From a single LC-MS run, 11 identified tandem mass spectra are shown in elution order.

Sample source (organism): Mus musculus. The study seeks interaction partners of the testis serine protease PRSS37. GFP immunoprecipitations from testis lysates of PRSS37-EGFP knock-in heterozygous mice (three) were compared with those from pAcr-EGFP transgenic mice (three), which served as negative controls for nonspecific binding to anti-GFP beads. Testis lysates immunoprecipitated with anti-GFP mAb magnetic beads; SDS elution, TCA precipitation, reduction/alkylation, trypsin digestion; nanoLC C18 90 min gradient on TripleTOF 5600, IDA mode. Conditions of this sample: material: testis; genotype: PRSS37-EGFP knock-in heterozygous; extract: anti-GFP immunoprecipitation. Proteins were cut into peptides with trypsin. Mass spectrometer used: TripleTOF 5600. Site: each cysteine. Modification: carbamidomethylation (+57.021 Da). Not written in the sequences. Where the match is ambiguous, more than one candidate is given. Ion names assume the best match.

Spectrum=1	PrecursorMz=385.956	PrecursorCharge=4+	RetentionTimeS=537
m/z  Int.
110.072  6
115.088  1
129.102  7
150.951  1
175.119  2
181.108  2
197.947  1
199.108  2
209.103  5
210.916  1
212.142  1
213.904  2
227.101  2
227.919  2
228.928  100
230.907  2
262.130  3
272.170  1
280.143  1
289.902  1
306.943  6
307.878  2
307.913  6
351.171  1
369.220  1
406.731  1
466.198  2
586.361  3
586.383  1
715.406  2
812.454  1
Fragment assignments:
  175.119 y(1) +R
  209.103 b(2) +HA
  280.143 b(3) +A
  351.171 b(4) +A
  466.198 b(5) +D
  715.406 y(6)-CH4SO
  262.130 b(3)-H2O
  181.108 a(2)
  110.072 imm H
Rank 1: HAAADAKPESLM(ox)KR (confidence 90%)
Chemical formula: C64H109N21O21S | Intensity explained: 14% | Bond coverage: 5 of 13 | Protein's organism: Mus musculus | Observed mass: 1539.795 Da

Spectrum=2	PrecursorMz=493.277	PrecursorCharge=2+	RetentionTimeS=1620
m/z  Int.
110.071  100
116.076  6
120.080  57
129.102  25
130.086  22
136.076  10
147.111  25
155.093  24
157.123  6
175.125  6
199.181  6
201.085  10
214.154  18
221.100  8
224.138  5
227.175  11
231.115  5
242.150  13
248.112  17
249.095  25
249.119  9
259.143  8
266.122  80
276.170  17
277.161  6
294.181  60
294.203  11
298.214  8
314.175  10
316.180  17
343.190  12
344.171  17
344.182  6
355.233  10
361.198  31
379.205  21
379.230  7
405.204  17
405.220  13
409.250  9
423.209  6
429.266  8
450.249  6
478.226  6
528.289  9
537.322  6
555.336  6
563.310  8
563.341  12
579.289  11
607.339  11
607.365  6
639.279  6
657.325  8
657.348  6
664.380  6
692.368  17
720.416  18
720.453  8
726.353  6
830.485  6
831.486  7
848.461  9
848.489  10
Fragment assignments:
  147.111 y(1) +K
  294.181 y(2) +F
  607.339 y(5) +IAE
  720.416 y(6) +I
  848.489 y(7) +Q
  266.122 b(2) +HQ
  379.205 b(3) +I
  692.368 b(6) +IAE
  129.102 y(1)-H2O
  130.086 y(1)-NH3
  276.170 y(2)-H2O
  405.204 y(3)-H2O
  248.112 b(2)-H2O
  249.095 b(2)-NH3
  361.198 b(3)-H2O
  199.181 int II-CO
  201.085 int AE
  214.154 int QI-CO
  227.175 int II
  242.150 int QI
  355.233 int QII
  110.071 imm H
  120.080 imm F
Rank 1: HQIIAEFK (confidence 99%)
Chemical formula: C46H72N12O12 | Intensity explained: 64% | Bond coverage: 5 of 7 | Protein's organism: Mus musculus | Observed mass: 984.539 Da

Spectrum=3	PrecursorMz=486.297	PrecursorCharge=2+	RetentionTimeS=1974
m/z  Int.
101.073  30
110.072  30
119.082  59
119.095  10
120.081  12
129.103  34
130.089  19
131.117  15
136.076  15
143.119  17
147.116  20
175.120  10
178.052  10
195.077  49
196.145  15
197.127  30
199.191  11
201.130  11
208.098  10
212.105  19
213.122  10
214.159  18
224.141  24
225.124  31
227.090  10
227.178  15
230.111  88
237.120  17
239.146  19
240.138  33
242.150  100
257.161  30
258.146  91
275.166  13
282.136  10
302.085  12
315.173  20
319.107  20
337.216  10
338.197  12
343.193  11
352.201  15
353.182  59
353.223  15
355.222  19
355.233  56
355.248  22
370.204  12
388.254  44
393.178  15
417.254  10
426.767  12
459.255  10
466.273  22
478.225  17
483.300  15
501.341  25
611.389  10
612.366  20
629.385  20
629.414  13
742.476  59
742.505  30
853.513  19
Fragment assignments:
  275.166 y(2) +QK
  388.254 y(3) +L
  501.341 y(4) +L
  629.385 y(5) +Q
  742.476 y(6) +L
  230.111 b(2) +TQ
  343.193 b(3) +L
  258.146 y(2)-NH3
  612.366 y(5)-NH3
  853.513 y(7)-NH3
  212.105 b(2)-H2O
  355.233 int LQL
  370.204 int QLQ
Rank 1: TQLQLLQK (confidence 99%)
Chemical formula: C43H78N12O13 | Intensity explained: 31% | Bond coverage: 5 of 7 | Protein's organism: Mus musculus | Observed mass: 970.579 Da

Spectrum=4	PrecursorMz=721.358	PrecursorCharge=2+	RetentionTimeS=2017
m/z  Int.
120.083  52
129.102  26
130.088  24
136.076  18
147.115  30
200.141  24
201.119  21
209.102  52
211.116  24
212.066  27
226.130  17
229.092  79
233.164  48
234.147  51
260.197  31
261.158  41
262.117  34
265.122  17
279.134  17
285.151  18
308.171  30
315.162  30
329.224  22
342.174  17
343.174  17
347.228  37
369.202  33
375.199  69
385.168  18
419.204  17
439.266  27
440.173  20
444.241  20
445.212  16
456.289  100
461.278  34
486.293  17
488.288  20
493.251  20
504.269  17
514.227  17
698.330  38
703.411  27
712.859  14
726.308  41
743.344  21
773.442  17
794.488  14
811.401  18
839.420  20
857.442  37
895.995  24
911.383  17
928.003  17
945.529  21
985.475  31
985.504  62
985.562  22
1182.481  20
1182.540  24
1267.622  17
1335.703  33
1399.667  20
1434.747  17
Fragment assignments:
  147.115 y(1) +K
  260.197 y(2) +I
  486.293 y(4) +PE
  773.442 y(6) +RM
  985.504 y(8) +PD
  493.251 y(8)++
  229.092 b(2) +NN
  342.174 b(3) +L
  1182.540 b(10)
  129.102 y(1)-H2O
  130.088 y(1)-NH3
  212.066 b(2)-NH3
  440.173 b(4)-NH3
  712.859 precursor-NH3++
Rank 1: NNLDPDRMPEIK (confidence 99%)
Chemical formula: C60H100N18O21S | Intensity explained: 22% | Bond coverage: 7 of 11 | Protein's organism: Mus musculus | Observed mass: 1440.701 Da

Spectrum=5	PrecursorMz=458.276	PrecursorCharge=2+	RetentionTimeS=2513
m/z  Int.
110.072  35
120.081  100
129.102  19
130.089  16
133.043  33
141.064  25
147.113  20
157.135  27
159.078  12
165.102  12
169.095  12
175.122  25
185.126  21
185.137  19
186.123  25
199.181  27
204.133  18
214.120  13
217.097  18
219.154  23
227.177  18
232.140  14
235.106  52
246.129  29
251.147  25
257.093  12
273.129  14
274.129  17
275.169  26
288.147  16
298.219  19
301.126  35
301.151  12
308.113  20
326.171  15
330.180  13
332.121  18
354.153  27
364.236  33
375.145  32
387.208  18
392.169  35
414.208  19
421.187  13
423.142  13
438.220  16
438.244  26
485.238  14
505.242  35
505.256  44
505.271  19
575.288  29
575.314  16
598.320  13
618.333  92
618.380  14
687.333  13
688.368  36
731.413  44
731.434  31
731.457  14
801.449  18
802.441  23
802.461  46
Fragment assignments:
  232.140 y(2) +GR
  392.169 y(3) +C
  505.256 y(4) +L
  618.333 y(5) +L
  731.413 y(6) +I
  802.461 y(7) +A
  185.126 b(2) +IA
  375.145 y(3)-NH3
  157.135 a(2)
  133.043 imm C(cam)
Rank 1: IAILLCGR (confidence 99%)
Chemical formula: C40H74N12O10S | Intensity explained: 24% | Bond coverage: 6 of 7 | Protein's organism: Mus musculus | Observed mass: 914.537 Da

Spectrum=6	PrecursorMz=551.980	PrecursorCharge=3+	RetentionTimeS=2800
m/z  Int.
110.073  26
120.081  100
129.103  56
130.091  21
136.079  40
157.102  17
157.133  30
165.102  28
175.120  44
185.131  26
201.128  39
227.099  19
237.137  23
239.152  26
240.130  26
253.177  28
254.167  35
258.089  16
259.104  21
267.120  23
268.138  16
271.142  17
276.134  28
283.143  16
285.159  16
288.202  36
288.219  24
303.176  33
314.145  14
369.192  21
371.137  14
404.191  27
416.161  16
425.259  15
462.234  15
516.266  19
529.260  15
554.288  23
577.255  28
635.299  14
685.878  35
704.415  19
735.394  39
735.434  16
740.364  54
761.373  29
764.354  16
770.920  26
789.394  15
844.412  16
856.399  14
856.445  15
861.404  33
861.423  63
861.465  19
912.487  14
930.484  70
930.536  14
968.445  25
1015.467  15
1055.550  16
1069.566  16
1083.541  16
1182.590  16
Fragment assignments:
  175.120 y(1) +R
  288.202 y(2) +I
  930.484 y(8)
  685.878 y(12)++
  735.394 y(13)++ +V
  770.920 y(14)++ +A
  185.131 b(2) +LA
  912.487 y(8)-H2O
  1069.566 y(9)-NH3
  157.133 a(2)
  271.142 int VGN
Rank 1: LAVGNIRPESLSEIR (confidence 90%)
Chemical formula: C71H124N22O23 | Intensity explained: 21% | Bond coverage: 6 of 14 | Protein's organism: Mus musculus | Observed mass: 1652.918 Da

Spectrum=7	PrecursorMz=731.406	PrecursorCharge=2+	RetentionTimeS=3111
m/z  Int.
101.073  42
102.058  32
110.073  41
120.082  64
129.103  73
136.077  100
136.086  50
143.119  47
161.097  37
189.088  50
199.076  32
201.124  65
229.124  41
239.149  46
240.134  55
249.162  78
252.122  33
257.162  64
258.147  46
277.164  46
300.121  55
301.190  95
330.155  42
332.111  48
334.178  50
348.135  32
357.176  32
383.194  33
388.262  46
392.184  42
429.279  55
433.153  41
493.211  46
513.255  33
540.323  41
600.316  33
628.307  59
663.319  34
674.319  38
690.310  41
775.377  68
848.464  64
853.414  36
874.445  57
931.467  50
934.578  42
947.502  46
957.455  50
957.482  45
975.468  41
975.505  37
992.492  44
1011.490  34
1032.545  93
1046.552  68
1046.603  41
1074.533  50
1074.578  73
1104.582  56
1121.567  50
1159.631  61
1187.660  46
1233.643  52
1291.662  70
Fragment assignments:
  388.262 y(3) +LQK
  628.307 b(5)
  775.377 b(6) +F
  874.445 b(7) +V
  975.505 b(8) +T
  1074.578 b(9) +V
  1187.660 b(10) +L
  129.103 y(1)-H2O
  258.147 y(2)-NH3
  957.482 b(8)-H2O
  600.316 a(5)
  101.073 imm Q
  102.058 imm E
  120.082 imm F
Rank 1: DRLNEFVTVLQK (confidence 99%)
Chemical formula: C65H108N18O20 | Intensity explained: 22% | Bond coverage: 6 of 11 | Protein's organism: Mus musculus | Observed mass: 1460.797 Da

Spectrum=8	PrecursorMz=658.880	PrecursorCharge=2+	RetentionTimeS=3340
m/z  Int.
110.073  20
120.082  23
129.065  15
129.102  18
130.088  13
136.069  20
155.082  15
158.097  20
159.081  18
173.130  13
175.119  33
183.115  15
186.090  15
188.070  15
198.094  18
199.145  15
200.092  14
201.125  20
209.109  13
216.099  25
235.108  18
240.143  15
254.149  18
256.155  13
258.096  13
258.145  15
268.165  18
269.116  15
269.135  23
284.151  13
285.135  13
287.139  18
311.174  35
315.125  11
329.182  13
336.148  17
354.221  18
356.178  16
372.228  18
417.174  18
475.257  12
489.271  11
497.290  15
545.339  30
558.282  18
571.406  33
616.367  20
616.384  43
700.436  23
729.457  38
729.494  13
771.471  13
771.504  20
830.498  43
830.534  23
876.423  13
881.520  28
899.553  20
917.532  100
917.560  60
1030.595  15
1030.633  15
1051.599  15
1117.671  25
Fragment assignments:
  175.119 y(1) +R
  545.339 y(5)
  616.384 y(6) +A
  729.457 y(7) +L
  830.498 y(8) +T
  917.532 y(9) +S
  1030.633 y(10) +I
  1117.671 y(11) +S
  129.065 b(2) +AG
  287.139 b(4) +AS
  216.099 int GAS
  258.145 int GLS
  329.182 int GASI
Rank 1: AGASISTLAGLSLR (confidence 99%)
Chemical formula: C56H101N17O19 | Intensity explained: 31% | Bond coverage: 9 of 13 | Protein's organism: Mus musculus | Observed mass: 1315.745 Da

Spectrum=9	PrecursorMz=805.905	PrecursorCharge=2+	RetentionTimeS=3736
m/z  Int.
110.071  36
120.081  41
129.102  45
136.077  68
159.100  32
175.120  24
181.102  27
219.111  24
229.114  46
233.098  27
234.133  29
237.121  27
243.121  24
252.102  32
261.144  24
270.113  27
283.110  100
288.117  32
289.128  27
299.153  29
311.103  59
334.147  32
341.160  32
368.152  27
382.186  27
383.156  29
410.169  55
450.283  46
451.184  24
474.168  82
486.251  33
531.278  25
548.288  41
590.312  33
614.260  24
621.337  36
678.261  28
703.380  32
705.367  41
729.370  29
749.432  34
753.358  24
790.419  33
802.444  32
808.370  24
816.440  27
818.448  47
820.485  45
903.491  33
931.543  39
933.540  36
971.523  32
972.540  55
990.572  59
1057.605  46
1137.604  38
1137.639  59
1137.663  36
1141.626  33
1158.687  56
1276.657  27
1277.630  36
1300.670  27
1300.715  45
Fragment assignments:
  450.283 y(3) +RFK
  749.432 y(6) +ALD
  933.540 y(8) +IA
  990.572 y(9) +G
  1137.639 y(10) +F
  1300.715 y(11) +Y
  311.103 b(2) +M(ox)Y
  474.168 b(3) +Y
  678.261 b(5) +FG
  129.102 y(1)-H2O
  548.288 y(4)-NH3
  802.444 y(7)-H2O
  410.169 b(3)-CH4SO
  614.260 b(5)-CH4SO
  283.110 a(2)
  120.081 imm F
  136.077 imm Y
Rank 1: M(ox)YYFGIAALDRFK (confidence 99%)
Chemical formula: C77H111N17O19S | Intensity explained: 36% | Bond coverage: 6 of 12 | Protein's organism: Mus musculus | Observed mass: 1609.795 Da

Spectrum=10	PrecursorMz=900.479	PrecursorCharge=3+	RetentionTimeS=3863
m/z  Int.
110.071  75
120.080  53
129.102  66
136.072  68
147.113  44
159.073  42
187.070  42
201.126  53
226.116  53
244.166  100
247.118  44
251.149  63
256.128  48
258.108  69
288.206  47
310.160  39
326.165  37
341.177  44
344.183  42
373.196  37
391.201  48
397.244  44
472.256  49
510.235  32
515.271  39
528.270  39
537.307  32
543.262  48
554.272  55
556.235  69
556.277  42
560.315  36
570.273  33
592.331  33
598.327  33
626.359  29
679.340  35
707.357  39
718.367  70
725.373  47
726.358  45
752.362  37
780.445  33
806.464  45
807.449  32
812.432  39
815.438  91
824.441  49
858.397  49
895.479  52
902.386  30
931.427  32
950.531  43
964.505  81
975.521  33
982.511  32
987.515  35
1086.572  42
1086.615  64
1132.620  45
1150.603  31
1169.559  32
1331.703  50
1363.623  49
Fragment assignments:
  147.113 y(1) +K
  560.315 y(4) +YHL
  815.438 y(7) +PAS
  987.515 y(9) +AT
  1086.615 y(10) +V
  1331.703 y(13) +SSA
  537.307 b(6)
  725.373 b(8) +ST
  824.441 b(9) +V
  895.479 b(10) +A
  982.511 b(11) +S
  129.102 y(1)-H2O
  707.357 b(8)-H2O
  964.505 b(11)-H2O
  256.128 int PAS
  341.177 int ATPA
  110.071 imm H
  136.072 imm Y
Rank 1: TPPGIASTVASLSSVSSAVATPASYHLK (confidence 85%)
Chemical formula: C119H195N31O40 | Intensity explained: 32% | Bond coverage: 11 of 27 | Protein's organism: Mus musculus | Observed mass: 2698.415 Da

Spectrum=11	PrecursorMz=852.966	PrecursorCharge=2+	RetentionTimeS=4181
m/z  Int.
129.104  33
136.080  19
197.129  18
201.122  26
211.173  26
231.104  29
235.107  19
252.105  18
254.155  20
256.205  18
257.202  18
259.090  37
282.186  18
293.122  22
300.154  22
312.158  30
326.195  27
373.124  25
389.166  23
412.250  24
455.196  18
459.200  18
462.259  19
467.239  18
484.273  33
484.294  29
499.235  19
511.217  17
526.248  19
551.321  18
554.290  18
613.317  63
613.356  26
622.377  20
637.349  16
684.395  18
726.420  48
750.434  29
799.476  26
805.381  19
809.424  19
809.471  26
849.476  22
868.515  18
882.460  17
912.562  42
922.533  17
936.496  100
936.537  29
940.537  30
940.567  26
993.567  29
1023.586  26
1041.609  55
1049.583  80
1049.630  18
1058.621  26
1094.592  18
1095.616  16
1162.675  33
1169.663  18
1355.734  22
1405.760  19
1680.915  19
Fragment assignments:
  849.476 y(7)
  1049.583 y(9) +LS
  1162.675 y(10) +L
  1405.760 y(12) +DQ
  300.154 b(3) +GLE
Rank 1: GLEDQLLSVLVAYER (confidence 90%)
Chemical formula: C76H125N19O25 | Intensity explained: 10% | Bond coverage: 4 of 14 | Protein's organism: Mus musculus | Observed mass: 1703.917 Da